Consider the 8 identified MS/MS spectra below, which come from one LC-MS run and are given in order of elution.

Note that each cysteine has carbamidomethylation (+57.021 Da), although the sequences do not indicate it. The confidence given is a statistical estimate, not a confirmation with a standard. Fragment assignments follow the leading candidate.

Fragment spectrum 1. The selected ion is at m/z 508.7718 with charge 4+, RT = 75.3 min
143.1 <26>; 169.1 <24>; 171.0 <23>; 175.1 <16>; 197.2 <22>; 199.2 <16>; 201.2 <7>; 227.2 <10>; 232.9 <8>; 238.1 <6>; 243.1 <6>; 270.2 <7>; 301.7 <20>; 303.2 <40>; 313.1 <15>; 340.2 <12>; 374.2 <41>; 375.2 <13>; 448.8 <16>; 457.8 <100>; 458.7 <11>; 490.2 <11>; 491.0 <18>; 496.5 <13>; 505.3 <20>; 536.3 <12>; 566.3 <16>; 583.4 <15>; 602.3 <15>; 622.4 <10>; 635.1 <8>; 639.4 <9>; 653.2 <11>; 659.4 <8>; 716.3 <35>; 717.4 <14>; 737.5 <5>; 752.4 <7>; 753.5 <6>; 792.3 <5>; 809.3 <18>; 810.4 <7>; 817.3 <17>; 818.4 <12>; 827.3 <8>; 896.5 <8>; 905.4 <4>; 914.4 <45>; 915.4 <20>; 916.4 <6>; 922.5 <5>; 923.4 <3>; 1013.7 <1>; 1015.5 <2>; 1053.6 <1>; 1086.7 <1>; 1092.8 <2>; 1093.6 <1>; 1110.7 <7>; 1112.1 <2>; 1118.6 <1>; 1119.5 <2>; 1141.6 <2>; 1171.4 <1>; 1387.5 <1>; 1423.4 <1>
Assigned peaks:
m/z 175.1: y1
m/z 303.2: y3
m/z 374.2: y4
m/z 505.3: y5
m/z 602.3: y6
m/z 301.7: y6++
m/z 659.4: y7
m/z 716.3: y8
m/z 817.3: y9
m/z 914.4: y10
m/z 457.8: y10++
m/z 1110.7: y12
m/z 171.0: b2
m/z 270.2: b3
m/z 583.4: b7
m/z 809.3: b9
m/z 922.5: b10
m/z 1118.6: b12
m/z 896.5: y10-H2O
m/z 566.3: b7-NH3
m/z 792.3: b9-NH3
m/z 905.4: b10-NH3
m/z 143.1: a2
m/z 375.2: y4 iso1
m/z 717.4: y8 iso1
m/z 810.4: b9 iso1
m/z 915.4: y10 iso1
m/z 923.4: b10 iso1
Putative peptide: GIVNGAAPELPVPTGGPMAGAR 99%

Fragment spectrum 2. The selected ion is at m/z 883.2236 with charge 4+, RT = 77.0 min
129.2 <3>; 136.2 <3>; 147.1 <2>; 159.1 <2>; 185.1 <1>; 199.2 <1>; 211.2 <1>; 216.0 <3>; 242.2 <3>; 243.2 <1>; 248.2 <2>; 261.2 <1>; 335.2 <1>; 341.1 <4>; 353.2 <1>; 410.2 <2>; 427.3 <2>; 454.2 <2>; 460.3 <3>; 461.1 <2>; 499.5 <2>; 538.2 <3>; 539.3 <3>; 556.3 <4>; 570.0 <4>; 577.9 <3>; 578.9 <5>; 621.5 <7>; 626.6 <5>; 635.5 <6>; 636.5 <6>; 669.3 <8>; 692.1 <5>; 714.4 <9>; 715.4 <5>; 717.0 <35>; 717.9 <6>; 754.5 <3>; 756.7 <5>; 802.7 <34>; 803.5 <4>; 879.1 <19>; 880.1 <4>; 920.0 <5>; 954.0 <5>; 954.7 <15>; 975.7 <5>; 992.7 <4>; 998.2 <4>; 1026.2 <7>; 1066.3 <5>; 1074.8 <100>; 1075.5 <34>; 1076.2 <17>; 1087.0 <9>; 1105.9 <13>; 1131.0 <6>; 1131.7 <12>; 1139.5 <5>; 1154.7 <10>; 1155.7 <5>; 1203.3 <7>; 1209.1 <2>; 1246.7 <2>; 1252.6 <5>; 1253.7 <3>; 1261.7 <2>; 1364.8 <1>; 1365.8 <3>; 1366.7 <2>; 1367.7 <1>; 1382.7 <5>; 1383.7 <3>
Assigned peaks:
m/z 802.7: y7
m/z 954.0: y17++
m/z 1026.2: y19++
m/z 1074.8: y20++
m/z 717.0: y20+++
m/z 1131.0: y21++
m/z 1087.0: y30+++
m/z 1105.9: y31+++
m/z 216.0: b2
m/z 427.3: b5
m/z 556.3: b6
m/z 669.3: b7
m/z 714.4: y6-NH3
m/z 410.2: b5-NH3
m/z 538.2: b6-H2O
m/z 1365.8: b13-NH3
m/z 879.1: p-H2O++++
m/z 715.4: y6-NH3 iso1
m/z 803.5: y7 iso1
m/z 1366.7: b13-NH3 iso1
Putative peptide: QSGPGELPDKFIIPGSPAIISIRQEPANNQIDK 90%

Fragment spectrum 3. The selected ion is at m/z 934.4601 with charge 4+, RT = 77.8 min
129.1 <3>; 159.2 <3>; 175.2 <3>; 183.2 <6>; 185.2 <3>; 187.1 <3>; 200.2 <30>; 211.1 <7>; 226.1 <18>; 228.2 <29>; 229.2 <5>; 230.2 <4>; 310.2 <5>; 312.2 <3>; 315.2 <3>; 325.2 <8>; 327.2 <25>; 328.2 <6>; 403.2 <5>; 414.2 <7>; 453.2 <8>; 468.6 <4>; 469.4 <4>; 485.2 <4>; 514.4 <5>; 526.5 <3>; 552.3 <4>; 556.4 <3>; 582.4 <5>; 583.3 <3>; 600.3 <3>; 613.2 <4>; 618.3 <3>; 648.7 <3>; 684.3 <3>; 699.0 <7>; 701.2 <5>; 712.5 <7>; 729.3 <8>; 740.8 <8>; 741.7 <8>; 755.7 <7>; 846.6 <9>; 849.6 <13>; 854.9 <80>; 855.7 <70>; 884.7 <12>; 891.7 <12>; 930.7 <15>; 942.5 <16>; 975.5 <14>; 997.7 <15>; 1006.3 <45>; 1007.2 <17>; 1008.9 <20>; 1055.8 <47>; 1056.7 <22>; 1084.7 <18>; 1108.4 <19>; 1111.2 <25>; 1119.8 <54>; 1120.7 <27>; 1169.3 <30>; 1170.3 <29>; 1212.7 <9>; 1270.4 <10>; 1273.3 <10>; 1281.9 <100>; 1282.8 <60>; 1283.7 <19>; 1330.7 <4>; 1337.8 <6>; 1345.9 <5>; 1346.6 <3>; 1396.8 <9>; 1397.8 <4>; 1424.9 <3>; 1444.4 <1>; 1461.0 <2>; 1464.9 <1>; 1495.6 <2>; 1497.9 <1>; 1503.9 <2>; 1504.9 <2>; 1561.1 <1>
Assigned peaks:
m/z 175.2: y1
m/z 526.5: y8++
m/z 1396.8: y11
m/z 699.0: y11++
m/z 884.7: y14++
m/z 1006.3: y16++
m/z 1055.8: y17++
m/z 1119.8: y18++
m/z 1169.3: y19++
m/z 1281.9: y21++
m/z 854.9: y21+++
m/z 1345.9: y22++
m/z 228.2: b2
m/z 327.2: b3
m/z 414.2: b4
m/z 600.3: b5
m/z 729.3: b6
m/z 1270.4: b11
m/z 1497.9: b13
m/z 211.1: b2-NH3
m/z 310.2: b3-NH3
m/z 582.4: b5-H2O
m/z 975.5: b17-H2O++
m/z 200.2: a2
m/z 159.2: imm(W)
m/z 1397.8: y11 iso1
Putative peptide: NLVSWESQTQPQVQVQDEEITEDDLRLIHER 99%

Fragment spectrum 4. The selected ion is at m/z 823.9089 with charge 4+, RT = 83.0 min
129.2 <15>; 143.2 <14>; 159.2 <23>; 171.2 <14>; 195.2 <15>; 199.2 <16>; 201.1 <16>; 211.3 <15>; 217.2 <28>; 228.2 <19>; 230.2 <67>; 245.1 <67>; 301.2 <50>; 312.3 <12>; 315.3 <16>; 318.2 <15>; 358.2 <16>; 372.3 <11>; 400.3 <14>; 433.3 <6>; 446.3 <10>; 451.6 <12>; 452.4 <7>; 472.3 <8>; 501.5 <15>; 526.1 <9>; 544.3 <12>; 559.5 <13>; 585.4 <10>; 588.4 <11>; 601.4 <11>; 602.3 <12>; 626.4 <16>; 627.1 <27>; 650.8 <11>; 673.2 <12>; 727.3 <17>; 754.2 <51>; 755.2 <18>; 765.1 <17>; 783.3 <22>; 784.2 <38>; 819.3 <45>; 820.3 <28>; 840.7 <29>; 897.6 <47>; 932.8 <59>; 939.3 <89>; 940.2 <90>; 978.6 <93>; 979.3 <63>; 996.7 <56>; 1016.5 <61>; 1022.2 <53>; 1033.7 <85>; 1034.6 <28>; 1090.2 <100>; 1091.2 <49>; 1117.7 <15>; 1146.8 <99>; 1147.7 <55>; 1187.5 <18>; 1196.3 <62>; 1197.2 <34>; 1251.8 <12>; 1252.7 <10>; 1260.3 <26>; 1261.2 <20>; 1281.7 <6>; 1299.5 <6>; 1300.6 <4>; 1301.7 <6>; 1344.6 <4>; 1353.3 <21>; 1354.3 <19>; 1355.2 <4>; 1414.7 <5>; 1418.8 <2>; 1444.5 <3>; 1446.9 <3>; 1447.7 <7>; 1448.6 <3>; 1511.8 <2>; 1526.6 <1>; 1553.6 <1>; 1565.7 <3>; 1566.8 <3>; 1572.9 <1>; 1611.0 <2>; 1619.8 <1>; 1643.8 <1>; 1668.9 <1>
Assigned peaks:
m/z 544.3: y8++
m/z 1301.7: y10
m/z 1033.7: y17++
m/z 1090.2: y18++
m/z 727.3: y18+++
m/z 1146.8: y19++
m/z 1196.3: y20++
m/z 1260.3: y21++
m/z 840.7: y21+++
m/z 1353.3: y22++
m/z 1418.8: y23++
m/z 1022.2: y26+++
m/z 230.2: b2
m/z 301.2: b3
m/z 400.3: b4
m/z 588.4: b6
m/z 501.5: b9++
m/z 996.7: b18++
m/z 129.2: y1-H2O
m/z 245.1: y2-NH3
m/z 1511.8: b14-NH3
m/z 765.1: b14++ or y19+++
m/z 819.3: p-H2O++++
m/z 159.2: imm(W)
Putative peptide: TQAVGMWQVLLEDGVLNHVDQERHFQDK 99%

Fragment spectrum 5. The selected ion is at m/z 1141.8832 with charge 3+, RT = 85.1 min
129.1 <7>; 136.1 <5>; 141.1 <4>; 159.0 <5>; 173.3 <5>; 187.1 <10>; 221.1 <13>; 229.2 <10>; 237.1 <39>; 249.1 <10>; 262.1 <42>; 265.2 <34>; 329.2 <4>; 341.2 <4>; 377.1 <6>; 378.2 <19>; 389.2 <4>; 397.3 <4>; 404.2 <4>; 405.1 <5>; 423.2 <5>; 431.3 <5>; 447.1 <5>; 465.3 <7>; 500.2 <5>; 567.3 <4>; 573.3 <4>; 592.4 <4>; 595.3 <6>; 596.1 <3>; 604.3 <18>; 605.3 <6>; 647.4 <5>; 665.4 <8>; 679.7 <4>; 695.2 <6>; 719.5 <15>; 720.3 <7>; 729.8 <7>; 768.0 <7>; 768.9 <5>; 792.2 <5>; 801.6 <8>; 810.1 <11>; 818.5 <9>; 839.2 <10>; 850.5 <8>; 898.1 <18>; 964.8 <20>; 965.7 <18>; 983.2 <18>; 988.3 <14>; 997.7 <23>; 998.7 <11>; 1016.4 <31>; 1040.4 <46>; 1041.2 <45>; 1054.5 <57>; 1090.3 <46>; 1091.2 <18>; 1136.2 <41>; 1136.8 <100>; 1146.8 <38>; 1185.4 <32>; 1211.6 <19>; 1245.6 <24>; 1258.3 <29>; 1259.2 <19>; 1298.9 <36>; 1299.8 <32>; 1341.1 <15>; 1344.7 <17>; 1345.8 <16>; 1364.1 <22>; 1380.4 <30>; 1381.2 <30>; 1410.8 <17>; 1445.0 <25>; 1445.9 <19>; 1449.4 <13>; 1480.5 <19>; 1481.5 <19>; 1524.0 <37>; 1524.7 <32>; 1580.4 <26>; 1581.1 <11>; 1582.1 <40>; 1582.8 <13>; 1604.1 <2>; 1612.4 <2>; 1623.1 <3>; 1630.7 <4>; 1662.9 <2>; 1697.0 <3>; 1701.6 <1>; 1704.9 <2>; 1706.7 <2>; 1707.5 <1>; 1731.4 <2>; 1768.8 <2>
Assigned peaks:
m/z 262.1: y2
m/z 377.1: y3
m/z 604.3: y5
m/z 719.5: y6
m/z 818.5: y7
m/z 1245.6: y11
m/z 1344.7: y12
m/z 1185.4: y21++
m/z 1298.9: y23++
m/z 1380.4: y24++
m/z 1445.0: y25++
m/z 1480.5: y26++
m/z 1016.4: y27+++
m/z 1580.4: y28++
m/z 265.2: b2
m/z 378.2: b3
m/z 465.3: b4
m/z 665.4: b6
m/z 898.1: b15++
m/z 983.2: b17++
m/z 1040.4: b18++
m/z 1090.3: b19++
m/z 1146.8: b20++
m/z 1410.8: b25++
m/z 1582.1: b28++
m/z 447.1: b4-H2O
m/z 647.4: b6-H2O
m/z 237.1: a2
m/z 1524.0: y27++ or b27++
m/z 1136.2: p-H2O+++
m/z 136.1: imm(Y)
m/z 605.3: y5 iso1
m/z 720.3: y6 iso1
m/z 1345.8: y12 iso1
Putative peptide: TYLSAEYNLETSRHEGLDVIENAVDNLDSR 99%

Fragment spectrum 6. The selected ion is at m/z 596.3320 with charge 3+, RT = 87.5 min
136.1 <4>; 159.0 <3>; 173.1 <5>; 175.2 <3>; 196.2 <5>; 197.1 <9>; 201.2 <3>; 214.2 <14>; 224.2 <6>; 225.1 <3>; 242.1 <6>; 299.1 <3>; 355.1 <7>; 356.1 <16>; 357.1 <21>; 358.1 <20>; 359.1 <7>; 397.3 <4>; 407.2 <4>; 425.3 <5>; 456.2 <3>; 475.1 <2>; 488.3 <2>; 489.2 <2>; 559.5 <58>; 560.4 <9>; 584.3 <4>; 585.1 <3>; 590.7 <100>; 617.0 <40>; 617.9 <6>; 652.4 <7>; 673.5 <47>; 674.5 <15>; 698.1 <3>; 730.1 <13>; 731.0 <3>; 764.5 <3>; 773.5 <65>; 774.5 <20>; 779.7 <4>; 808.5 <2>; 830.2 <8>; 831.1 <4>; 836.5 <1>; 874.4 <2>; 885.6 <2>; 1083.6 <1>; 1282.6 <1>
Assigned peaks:
m/z 175.2: y1
m/z 488.3: y4
m/z 874.4: y7
m/z 617.0: y10++
m/z 673.5: y11++
m/z 730.1: y12++
m/z 773.5: y13++
m/z 830.2: y14++
m/z 242.1: b2
m/z 357.1: y3-H2O
m/z 764.5: y13-H2O++
m/z 224.2: b2-H2O
m/z 425.3: b4-NH3
m/z 652.4: b6-H2O
m/z 698.1: b12-H2O++
m/z 214.2: a2
m/z 559.5: y5 or y9++
m/z 590.7: p-H2O+++
m/z 159.0: imm(W)
Putative peptide: QLSLLDSRWEALLSR 99%

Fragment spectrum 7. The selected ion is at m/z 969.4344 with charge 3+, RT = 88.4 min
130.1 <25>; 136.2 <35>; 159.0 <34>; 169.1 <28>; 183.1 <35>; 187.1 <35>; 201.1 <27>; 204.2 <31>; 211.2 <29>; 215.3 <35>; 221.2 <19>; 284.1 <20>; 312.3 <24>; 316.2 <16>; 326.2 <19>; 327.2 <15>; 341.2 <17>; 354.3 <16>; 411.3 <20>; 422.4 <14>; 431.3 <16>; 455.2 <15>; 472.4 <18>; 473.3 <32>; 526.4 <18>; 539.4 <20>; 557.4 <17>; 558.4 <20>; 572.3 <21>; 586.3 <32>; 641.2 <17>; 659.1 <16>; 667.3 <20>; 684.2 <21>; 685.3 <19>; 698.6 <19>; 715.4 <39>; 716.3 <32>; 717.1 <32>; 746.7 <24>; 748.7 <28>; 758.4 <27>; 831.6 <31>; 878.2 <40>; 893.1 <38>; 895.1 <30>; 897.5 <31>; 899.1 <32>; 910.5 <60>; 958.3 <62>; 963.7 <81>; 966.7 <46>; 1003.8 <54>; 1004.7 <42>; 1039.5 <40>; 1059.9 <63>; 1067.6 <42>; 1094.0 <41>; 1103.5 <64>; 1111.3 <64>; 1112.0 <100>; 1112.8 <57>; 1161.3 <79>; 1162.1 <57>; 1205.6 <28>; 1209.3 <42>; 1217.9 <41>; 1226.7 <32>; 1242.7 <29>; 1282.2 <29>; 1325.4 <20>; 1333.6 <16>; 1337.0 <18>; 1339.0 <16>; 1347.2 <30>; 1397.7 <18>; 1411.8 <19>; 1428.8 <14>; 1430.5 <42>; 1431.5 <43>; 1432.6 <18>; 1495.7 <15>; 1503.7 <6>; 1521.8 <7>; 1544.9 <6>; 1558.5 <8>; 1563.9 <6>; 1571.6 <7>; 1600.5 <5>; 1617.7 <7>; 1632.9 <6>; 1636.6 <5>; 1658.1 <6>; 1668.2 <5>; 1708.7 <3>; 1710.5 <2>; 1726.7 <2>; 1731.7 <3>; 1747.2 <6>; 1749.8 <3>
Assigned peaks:
m/z 715.4: y6
m/z 1333.6: y11
m/z 1430.5: y12
m/z 1558.5: y13
m/z 910.5: y15++
m/z 1003.8: y16++
m/z 1161.3: y19++
m/z 1217.9: y20++
m/z 1282.2: y21++
m/z 215.3: b2
m/z 473.3: b4
m/z 586.3: b5
m/z 326.2: b3-H2O
m/z 455.2: b4-H2O
m/z 187.1: a2
m/z 316.2: a3
m/z 558.4: a5 or y14+++
m/z 667.3: b6-H2O or y11++
m/z 963.7: p-H2O+++
m/z 159.0: imm(W)
m/z 1431.5: y12 iso1
Putative peptide: LTEELVSEWFNQPWSSEESDNHSR 99%

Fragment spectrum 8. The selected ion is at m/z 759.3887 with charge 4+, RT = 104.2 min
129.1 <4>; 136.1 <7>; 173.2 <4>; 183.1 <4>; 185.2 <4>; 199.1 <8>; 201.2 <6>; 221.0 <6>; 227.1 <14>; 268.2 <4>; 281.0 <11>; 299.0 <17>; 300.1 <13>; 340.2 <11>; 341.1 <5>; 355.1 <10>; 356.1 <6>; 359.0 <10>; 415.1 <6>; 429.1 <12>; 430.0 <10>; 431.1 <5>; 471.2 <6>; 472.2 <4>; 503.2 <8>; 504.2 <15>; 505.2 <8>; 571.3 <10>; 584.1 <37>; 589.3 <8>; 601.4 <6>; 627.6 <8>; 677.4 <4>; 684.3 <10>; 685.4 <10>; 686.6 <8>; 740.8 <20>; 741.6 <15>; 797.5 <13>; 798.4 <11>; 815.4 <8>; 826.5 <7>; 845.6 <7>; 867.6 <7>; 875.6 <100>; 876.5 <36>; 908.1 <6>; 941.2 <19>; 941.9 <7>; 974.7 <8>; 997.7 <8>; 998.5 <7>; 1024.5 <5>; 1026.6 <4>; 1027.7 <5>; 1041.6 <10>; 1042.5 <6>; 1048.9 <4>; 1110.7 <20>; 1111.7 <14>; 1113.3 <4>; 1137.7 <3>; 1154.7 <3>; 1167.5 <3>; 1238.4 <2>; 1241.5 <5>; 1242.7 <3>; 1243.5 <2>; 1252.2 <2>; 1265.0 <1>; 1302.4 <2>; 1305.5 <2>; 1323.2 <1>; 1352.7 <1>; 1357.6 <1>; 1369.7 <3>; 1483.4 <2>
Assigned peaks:
m/z 1241.5: y11
m/z 1369.7: y12
m/z 875.6: y16++
m/z 584.1: y16+++
m/z 941.2: y17++
m/z 627.6: y17+++
m/z 997.7: y18++
m/z 1110.7: y20++
m/z 740.8: y20+++
m/z 589.3: b5
m/z 815.4: b7
m/z 1041.6: b9
m/z 1154.7: b10
m/z 129.1: y1-H2O
m/z 571.3: b5-H2O
m/z 684.3: b6-H2O
m/z 797.5: b7-H2O
m/z 1024.5: b9-NH3
m/z 1137.7: b10-NH3
m/z 136.1: imm(Y)
m/z 1042.5: b9 iso1
m/z 1242.7: y11 iso1
Putative peptide: ETLNMLLPEIMPGLIQGYDNSESSVRK 99%

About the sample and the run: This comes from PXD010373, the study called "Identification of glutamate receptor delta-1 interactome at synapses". The sample was prepared from Mus musculus. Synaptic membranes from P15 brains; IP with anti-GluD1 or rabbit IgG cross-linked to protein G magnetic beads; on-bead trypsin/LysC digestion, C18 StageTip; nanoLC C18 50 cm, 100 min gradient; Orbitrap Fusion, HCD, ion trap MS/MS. Recorded for this sample: strain: Swiss; material: brain synaptic membrane fraction; time: postnatal day 15; extract: immunoprecipitation, on-bead tryptic digest. Protein cleavage by trypsin. Mass spectrometer Orbitrap Fusion Lumos, fragmentation HCD. Fragment masses are of low resolution, good to about 0.5 m/z.